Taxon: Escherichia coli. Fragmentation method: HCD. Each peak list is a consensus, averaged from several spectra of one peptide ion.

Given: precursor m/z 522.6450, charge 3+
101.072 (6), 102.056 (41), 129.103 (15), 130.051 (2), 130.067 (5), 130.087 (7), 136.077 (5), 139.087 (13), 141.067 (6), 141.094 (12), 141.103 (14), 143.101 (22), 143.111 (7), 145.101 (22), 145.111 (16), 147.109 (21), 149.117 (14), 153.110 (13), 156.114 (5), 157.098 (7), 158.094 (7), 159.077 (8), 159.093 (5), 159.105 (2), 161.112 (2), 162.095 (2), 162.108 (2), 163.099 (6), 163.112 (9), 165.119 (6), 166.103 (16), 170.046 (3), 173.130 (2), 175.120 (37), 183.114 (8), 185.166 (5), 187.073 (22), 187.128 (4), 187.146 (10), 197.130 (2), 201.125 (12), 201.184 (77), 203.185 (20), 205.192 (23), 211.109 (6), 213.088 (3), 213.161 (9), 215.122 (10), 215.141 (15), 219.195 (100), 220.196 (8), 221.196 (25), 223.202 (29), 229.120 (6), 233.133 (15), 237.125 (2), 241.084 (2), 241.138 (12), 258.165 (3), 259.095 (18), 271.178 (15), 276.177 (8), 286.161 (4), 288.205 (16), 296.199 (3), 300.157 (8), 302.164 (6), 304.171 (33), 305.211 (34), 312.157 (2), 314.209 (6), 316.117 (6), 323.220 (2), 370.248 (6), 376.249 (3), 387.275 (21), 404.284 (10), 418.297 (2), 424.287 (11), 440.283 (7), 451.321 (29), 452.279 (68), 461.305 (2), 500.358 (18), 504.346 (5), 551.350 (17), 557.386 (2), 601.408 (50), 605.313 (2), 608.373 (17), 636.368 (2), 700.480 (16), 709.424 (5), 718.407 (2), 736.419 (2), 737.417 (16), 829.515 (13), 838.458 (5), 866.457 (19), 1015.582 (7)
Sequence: (itraq8)-FVGEEVTLVLR - 99%
Explained intensity: 35% | Species: Escherichia coli
Labelled peaks:
mz,ion
102.056,imm E
158.094,y1-NH3
175.120,y1
271.178,y2-NH3
288.205,y2
296.199,int(VTL-H2O)
305.211,cleaved tag
314.209,int(VTL)
316.117,int(GEE)
370.248,y3-NH3
387.275,y3
424.287,a1
452.279,b1
500.358,y4
551.350,b2
601.408,y5
608.373,b3
700.480,y6
709.424,a4
737.417,b4
829.515,y7
838.458,a5
866.457,b5
1015.582,y9